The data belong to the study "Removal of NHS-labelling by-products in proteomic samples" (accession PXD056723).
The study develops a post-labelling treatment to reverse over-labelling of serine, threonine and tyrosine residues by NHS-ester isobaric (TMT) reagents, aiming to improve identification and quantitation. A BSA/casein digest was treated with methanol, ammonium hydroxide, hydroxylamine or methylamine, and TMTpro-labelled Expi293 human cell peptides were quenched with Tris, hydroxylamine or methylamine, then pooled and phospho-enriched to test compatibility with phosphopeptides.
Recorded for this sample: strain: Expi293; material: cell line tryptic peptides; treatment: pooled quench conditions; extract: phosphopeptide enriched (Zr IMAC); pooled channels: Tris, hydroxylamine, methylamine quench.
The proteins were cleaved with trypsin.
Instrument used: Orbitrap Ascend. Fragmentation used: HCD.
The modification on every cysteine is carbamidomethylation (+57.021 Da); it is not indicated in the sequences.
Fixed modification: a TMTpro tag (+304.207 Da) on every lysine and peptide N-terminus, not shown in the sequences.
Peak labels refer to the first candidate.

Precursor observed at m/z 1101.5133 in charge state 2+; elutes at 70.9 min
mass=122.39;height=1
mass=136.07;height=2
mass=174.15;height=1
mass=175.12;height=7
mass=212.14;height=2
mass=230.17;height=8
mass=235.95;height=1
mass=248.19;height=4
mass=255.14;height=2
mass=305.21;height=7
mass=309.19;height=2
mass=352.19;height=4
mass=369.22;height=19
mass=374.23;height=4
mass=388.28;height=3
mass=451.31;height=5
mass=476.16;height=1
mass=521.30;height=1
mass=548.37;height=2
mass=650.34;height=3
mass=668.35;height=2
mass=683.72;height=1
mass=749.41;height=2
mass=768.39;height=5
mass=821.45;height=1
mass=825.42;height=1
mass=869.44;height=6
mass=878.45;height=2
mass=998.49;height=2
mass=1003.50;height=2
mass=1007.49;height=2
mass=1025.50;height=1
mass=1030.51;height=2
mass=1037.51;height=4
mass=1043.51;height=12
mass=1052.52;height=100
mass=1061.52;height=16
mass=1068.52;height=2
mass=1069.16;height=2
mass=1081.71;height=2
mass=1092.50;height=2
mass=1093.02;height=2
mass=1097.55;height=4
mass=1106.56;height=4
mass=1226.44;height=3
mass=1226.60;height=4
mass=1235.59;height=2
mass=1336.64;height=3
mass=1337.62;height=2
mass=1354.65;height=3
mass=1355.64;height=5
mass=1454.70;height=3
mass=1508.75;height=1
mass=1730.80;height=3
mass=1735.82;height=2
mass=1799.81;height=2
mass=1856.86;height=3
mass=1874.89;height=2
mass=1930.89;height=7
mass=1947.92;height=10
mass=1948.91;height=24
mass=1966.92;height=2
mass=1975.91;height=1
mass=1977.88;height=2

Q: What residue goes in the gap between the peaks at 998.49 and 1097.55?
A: Observed difference: 99.06. Matching residue: valine (V). Residue mass: 99.07.

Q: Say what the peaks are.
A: 175.12 -> y1 +R | 369.22 -> y3 +PP | 768.39 -> y7 | 869.44 -> y8 +T | 998.49 -> y9 +E | 1097.55 -> y10 +V | 1226.60 -> y11 +E | 1355.64 -> y12 +E | 1454.70 -> y13 +V | 1730.80 -> y15 +FE | 255.14 -> y2-17 | 352.19 -> y3-17 | 1337.62 -> y12-18 | 521.30 -> b2-98 | 650.34 -> b3-98 | 749.41 -> b4-98 | 878.45 -> b5-98 | 1007.49 -> b6-98 | 1106.56 -> b7-98 | 1235.59 -> b8-98 | 1336.64 -> b9-98 | 1735.82 -> b13-98 | 1052.52 -> p-98^2+ | 1092.50 -> p-18^2+ | 305.21 -> cleaved tag

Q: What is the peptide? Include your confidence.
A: S[Phospho]FEVEEVETPNSTPPR
Confidence: near certain, 99%

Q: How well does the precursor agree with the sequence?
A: m/z (calc) = 1101.5180; error = -4.2 ppm.